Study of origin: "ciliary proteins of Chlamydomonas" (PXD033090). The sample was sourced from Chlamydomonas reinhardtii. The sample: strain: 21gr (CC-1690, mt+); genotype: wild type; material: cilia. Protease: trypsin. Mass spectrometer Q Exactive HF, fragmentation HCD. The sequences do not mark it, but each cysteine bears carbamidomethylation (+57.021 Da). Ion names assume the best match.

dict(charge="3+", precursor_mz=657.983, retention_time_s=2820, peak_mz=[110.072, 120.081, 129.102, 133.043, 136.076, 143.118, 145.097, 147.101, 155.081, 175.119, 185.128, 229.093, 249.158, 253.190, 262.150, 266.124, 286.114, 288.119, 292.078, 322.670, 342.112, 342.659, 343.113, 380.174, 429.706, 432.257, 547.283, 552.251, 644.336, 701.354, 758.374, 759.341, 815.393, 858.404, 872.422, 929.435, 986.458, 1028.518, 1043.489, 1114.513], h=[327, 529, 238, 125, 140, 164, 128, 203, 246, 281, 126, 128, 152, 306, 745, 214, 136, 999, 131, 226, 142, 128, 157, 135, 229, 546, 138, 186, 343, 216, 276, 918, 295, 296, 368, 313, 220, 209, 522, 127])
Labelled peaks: 175.119: y1 +R | 262.150: y2 +S | 432.257: y4 +GL | 547.283: y5 +D | 644.336: y6 +P | 322.670: y6++ | 701.354: y7 +G | 758.374: y8 +G | 815.393: y9 +G | 872.422: y10 +G | 1114.513: y14 | 266.124: b2 +HQ | 759.341: b7 | 380.174: b7++ | 858.404: b8 +V | 429.706: b8++ | 929.435: b9 +A | 986.458: b10 +G | 1043.489: b11 +G | 342.659: b6-H2O++ | 155.081: internal GP | 229.093: internal GGGG | 110.072: immonium H | 120.081: immonium F
Leading candidate: HQSTTFGVAGGGGGGGPDGLSR
Est. probability: 99%
Calculated mass: 1970.9195 Da
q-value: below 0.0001